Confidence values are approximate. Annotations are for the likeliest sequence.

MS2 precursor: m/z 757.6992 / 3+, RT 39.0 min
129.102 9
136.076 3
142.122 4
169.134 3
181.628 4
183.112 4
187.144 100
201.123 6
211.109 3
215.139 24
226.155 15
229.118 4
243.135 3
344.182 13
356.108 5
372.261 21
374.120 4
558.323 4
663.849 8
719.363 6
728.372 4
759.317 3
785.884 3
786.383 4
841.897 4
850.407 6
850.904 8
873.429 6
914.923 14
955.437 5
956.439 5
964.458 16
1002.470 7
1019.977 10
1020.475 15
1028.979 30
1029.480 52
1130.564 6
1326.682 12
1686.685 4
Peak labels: 129.102 y1-18; 187.144 a2; 201.123 int(EV-28); 211.109 int(EV-18); 215.139 b2; 226.155 int(PK); 229.118 int(EV); 243.135 int(IE); 344.182 b3; 356.108 int(EED-18); 372.261 y3; 374.120 int(EED); 558.323 y5; 663.849 y12^2; 719.363 y13-18^2; 728.372 y13^2; 785.884 y14^2; 786.383 y14^2 13C; 841.897 y15-17^2; 850.407 y15^2; 850.904 y15^2 13C; 873.429 y8; 914.923 y16^2; 964.458 y17^2; 1002.470 y9; 1019.977 y18-18^2; 1020.475 y18-17^2; 1028.979 y18^2; 1029.480 y18^2 13C; 1130.564 y10; 1326.682 y12
Putative peptide: TIEVEEDEPVKEGEEGEPKK (near certain)
Modified residues: none
Formula: C96H155N23O40
Precursor mass error: -1.9 ppm
Intensity explained: 92%
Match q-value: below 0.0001

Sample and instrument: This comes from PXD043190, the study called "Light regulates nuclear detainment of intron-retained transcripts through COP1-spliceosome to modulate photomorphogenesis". Sample organism: Arabidopsis thaliana. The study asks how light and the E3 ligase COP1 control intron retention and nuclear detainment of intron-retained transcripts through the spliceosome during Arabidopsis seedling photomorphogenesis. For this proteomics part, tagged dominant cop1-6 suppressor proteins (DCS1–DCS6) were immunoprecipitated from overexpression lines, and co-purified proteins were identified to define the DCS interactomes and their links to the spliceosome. Proteolysis was carried out with trypsin. Precursors were fragmented using HCD; instrument: Orbitrap Fusion.